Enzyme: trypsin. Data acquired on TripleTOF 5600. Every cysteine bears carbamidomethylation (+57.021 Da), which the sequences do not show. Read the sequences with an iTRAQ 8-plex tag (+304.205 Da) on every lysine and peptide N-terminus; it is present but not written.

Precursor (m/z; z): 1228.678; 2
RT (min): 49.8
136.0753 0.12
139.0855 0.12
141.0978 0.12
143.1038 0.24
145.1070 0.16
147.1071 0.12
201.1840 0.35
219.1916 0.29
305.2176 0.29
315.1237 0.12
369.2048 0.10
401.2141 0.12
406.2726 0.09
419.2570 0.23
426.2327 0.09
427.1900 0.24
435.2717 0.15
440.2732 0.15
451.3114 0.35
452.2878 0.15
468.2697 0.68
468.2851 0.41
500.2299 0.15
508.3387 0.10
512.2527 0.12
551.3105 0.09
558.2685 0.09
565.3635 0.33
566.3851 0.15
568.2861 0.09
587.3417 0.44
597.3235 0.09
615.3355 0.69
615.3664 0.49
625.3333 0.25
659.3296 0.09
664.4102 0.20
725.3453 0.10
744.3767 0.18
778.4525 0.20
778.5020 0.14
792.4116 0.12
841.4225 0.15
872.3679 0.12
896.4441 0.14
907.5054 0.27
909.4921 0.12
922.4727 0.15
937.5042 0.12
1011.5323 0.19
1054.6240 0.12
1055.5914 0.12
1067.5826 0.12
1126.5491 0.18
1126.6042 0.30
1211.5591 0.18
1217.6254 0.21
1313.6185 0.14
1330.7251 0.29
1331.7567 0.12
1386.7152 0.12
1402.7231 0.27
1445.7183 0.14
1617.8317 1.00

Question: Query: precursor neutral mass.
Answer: First m/z − 1.00728, then × 2: 2455.341 Da.

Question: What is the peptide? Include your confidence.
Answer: YFPEGIDIYFENVGGK, 99%

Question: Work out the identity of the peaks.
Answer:
immonium Y	136.0753
a1	440.2732
y1	451.3114
b1	468.2697
y2	508.3387
y3	565.3635
a2	587.3417
b2-18	597.3235
b2	615.3355
y4	664.4102
y5	778.4525
b4	841.4225
y6	907.5054
b6	1011.5323
b7	1126.5491
y8	1217.6254
y9	1330.7251
b9	1402.7231
y10	1445.7183

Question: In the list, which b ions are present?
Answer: b1, b2, b4, b6, b7 and b9.

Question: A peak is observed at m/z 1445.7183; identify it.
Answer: Ion y10 is the peak at m/z 1445.7183: the last 10 residues (DIYFENVGGK), charge 1+.

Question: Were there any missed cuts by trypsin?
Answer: Zero missed sites.

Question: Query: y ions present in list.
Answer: y1, y2, y3, y4, y5, y6, y8, y9 and y10.